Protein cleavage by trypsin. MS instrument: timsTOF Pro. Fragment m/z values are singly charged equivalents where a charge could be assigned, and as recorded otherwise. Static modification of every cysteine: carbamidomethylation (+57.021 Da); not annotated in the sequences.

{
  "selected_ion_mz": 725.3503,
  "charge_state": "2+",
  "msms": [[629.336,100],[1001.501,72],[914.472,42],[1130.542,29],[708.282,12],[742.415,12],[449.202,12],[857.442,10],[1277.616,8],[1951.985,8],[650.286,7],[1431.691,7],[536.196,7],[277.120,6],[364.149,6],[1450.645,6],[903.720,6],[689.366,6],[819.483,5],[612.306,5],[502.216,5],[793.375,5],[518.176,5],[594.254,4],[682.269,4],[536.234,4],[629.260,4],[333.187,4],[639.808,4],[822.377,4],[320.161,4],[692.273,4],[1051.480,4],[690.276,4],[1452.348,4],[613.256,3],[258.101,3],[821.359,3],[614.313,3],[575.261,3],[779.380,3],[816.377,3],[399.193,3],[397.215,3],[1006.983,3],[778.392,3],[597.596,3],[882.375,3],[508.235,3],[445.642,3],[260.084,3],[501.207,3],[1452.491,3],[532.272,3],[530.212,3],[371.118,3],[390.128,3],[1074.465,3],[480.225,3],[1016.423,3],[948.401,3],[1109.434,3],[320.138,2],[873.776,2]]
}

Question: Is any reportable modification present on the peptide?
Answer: No, none.

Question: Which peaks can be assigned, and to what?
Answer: y3 +ASR at 333.187, y6 +PQA at 629.336, y7 +I at 742.415, y8 +D at 857.442, y9 +G at 914.472, y10 +S at 1001.501, y11 +E at 1130.542, y12 +F at 1277.616, b3 +TAF at 320.161, b4 +E at 449.202, b5 +S at 536.234, b7 +GD at 708.282, b8 +I at 821.359, y6-NH3 at 612.306, b7-H2O at 690.276, a8 at 793.375, FE internal at 277.120, FES internal at 364.149

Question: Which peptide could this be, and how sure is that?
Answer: TAFESGDIPQAASR (secure, 99%)